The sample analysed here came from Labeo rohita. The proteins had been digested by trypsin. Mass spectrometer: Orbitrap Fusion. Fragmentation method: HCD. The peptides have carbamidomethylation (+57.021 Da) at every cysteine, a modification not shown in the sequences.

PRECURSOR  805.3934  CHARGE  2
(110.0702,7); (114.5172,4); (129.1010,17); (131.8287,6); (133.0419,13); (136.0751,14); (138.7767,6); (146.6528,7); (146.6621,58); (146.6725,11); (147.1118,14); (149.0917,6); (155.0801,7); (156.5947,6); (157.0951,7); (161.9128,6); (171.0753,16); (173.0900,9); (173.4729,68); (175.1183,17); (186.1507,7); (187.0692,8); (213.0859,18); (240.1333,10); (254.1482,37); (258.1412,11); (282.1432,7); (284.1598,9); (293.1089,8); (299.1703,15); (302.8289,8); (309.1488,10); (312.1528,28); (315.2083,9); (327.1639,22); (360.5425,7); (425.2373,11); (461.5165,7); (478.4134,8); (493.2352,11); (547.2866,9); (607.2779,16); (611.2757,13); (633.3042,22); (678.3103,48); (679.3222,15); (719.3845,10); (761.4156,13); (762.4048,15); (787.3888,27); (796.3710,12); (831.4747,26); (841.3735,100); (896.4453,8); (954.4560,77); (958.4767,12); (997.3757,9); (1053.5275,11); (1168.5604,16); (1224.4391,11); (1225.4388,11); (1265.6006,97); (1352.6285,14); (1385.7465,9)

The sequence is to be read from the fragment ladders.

The precursor appears at m/z 805.3934 with charge 2+; its neutral mass is 1608.772 Da.

Take water plus a proton (19.018) as the start and read the y series from the C-terminus:
y1 175.1183: +156.1005 = R
y(n) 493.2352: +318.1169 = an unread stretch
y(n) 607.2779: +114.0427 = N
y(n) 678.3103: +71.0324 = A
y(n) 841.3735: +163.0632 = Y
y(n) 954.4560: +113.0825 = L/I
y(n) 1053.5275: +99.0715 = V
y(n) 1168.5604: +115.0329 = D
y(n) 1265.6006: +97.0402 = P
y(n) 1352.6285: +87.0279 = S
Step from the last y ion to MH+: 257.15 = perhaps E + K, or R + T (order unknown)

b series, read from the N-terminus, beginning at a proton (1.007):
b(n) 157.0951: +156.0878 = perhaps R, or G + V (order unknown)
b(n) 258.1412: +101.0461 = T

What the steps support is {156.0878}TSPDVLYAN{318.1169}R; they leave the rest open. L = Leu or Ile.

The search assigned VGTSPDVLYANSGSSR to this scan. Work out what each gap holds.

156.0878 = VG (calculated 156.090)
318.1169 = SGSS (calculated 318.118)
Calculated mass 1608.774 Da; observed 1608.772 Da.

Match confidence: confident
Peak annotations:
ion	m/z
a2	129.1010
Imm-Y	136.0751
b2	157.0951
y1	175.1183
int PD	213.0859
b3-H2O	240.1333
b3	258.1412
int PDV	312.1528
b4-H2O	327.1639
int PDVL	425.2373
y5	493.2352
y6	607.2779
y12²⁺	633.3042
y7	678.3103
precursor-H2O²⁺	796.3710
y8	841.3735
y9	954.4560
y10	1053.5275
y11	1168.5604
y12	1265.6006
y13	1352.6285